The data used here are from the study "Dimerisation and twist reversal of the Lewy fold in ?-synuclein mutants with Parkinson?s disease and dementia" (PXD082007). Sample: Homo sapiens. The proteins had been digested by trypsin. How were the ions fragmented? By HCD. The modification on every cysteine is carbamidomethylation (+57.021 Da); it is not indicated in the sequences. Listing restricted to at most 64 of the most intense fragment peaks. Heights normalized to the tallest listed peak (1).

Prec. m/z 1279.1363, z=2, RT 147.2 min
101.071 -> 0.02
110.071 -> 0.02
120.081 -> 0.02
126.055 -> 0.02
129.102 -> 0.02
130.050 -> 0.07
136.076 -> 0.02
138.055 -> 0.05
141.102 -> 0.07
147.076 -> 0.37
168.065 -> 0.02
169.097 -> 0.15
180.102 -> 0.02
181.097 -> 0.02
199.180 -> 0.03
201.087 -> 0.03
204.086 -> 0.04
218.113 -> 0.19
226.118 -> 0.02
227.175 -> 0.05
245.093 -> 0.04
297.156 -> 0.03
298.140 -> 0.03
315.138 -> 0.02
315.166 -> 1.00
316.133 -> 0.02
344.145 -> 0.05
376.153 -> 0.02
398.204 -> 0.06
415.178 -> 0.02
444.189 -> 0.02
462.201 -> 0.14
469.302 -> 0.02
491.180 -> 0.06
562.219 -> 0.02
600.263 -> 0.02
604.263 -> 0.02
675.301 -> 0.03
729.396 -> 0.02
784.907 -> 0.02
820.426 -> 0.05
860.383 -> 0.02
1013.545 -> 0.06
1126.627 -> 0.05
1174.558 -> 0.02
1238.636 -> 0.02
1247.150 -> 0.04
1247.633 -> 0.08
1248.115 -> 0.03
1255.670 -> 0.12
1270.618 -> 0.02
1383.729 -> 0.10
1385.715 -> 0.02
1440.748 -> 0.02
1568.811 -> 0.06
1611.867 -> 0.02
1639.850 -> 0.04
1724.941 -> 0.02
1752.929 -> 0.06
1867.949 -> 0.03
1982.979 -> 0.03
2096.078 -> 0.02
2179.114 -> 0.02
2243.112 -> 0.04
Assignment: LLIEMEQRLEQGQAIDDLM[Oxidation]PAQ
Confidence: near certain, 99%
Other possibilities: n/a
Error: +0.7 ppm | Intensity explained: 84% | Observed mass: 2556.258 Da | Peptide ends: one end was not made by the enzyme
Fragment assignments: 101.071 immonium Q; 130.050 y1-17; 141.102 internal-PA-28; 147.076 y1; 169.097 internal-PA; 199.180 a2; 201.087 y2-17; 218.113 y2; 227.175 b2; 245.093 internal-M[Oxidation]P; 297.156 y3-18; 298.140 y3-17; 315.166 y3; 316.133 internal-M[Oxidation]PA; 344.145 internal-IDD; 376.153 internal-DLM[Oxidation]; 398.204 y4-64; 444.189 y4-18; 462.201 y4; 469.302 b4; 491.180 internal-DDLM[Oxidation]; 784.907 b13^2+; 820.426 b14^2+; 1013.545 b8; 1126.627 b9; 1238.636 b10-17; 1255.670 b10; 1270.618 precursor-17^2+; 1383.729 b11; 1440.748 b12; 1568.811 b13; 1639.850 b14; 1724.941 a15; 1752.929 b15; 1867.949 b16; 1982.979 b17; 2096.078 b18; 2179.114 b19-64; 2243.112 b19